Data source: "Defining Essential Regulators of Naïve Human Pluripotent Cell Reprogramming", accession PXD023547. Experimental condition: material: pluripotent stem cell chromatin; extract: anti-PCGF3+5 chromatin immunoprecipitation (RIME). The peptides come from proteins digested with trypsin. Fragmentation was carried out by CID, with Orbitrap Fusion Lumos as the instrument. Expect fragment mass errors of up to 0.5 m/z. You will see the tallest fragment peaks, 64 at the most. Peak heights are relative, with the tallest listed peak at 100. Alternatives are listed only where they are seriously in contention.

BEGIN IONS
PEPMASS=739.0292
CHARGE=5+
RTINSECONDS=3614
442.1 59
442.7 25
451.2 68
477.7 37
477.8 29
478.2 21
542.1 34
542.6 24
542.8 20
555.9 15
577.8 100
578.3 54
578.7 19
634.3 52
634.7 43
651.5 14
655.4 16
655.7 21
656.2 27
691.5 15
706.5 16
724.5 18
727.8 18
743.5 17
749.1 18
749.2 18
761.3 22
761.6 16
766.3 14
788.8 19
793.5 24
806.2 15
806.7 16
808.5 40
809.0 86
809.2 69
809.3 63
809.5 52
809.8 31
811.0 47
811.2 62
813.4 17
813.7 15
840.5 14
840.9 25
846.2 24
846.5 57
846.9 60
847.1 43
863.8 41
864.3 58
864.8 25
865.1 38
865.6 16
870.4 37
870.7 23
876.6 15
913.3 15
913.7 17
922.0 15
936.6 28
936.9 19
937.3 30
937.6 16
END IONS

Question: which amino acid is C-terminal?
Lysine (K).

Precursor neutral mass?
Computed: 3690.110 Da. Method: (m/z − 1.00728) × 5.

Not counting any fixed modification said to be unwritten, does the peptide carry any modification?
Yes. Modification list: a TMTpro tag on the N-terminus, a TMTpro tag on K8, a TMTpro tag on K22 and a TMTpro tag on K23.

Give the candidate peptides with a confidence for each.
[+304.2071]-NGFIQSLK[+304.2071]DDPSQSANLLAEAK[+304.2071]K[+304.2071] - confident, 99%

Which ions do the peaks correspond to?
451.2 y1 | 864.3 b10²⁺ or b5 | 936.6 y3-H2O | 749.1 b8²⁺ | 806.7 b9²⁺

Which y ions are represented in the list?
y1.

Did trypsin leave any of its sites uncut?
Total missed: 2 (after K8 and K22).